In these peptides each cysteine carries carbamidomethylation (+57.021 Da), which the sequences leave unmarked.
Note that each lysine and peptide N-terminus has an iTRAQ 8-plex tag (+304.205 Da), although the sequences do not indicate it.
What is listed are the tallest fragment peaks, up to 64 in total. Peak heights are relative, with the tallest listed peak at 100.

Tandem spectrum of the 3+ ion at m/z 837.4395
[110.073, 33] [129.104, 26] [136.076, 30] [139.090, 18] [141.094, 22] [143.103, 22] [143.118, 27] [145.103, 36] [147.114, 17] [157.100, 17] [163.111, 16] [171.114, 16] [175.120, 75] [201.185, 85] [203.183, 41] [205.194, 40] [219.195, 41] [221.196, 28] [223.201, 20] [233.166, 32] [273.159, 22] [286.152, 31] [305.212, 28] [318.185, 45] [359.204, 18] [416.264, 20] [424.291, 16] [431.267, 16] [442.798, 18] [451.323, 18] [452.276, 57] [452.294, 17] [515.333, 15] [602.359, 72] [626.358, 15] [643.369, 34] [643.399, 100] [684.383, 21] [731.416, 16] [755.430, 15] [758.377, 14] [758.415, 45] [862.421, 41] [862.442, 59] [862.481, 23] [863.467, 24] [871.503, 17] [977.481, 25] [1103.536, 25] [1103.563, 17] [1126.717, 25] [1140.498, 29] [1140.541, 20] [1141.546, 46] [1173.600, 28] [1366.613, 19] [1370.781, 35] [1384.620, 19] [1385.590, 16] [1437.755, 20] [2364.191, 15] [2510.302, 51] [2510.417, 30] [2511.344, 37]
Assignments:
175.12	y1 +R
416.26	y3 +LQ
515.33	y4 +V
602.36	y5 +S
731.42	y6 +E
862.44	y7 +M
977.48	y8 +D
1140.54	y9 +Y
1384.62	y11 +ED
452.28	b1 +F
442.80	b2^2 +K
1126.72	b4 +LE
1370.78	b6 +ED
286.15	y2-17
1366.61	y11-18
758.42	b7-18^2
424.29	a1
136.08	Y immonium
305.21	whole tag
Likeliest peptide: FKLEEDYDMESVLQR
ID confidence: confident, 99%
PTMs: only the fixed ones
Molecular formula: C97[13C]14H176N26[15N]2O35S
Error: -0.7 ppm
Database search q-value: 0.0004
Source protein: Serpin domain-containing protein (SERPINB9, A0ABI7XTT4)
Protein's organism: Felis catus

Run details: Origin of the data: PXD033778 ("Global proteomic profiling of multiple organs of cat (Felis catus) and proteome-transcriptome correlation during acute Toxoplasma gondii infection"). The sample was sourced from Felis catus. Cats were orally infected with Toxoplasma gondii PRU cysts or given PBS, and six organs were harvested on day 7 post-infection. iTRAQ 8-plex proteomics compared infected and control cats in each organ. The enzyme used for digestion was trypsin. Acquisition was done on TripleTOF 5600.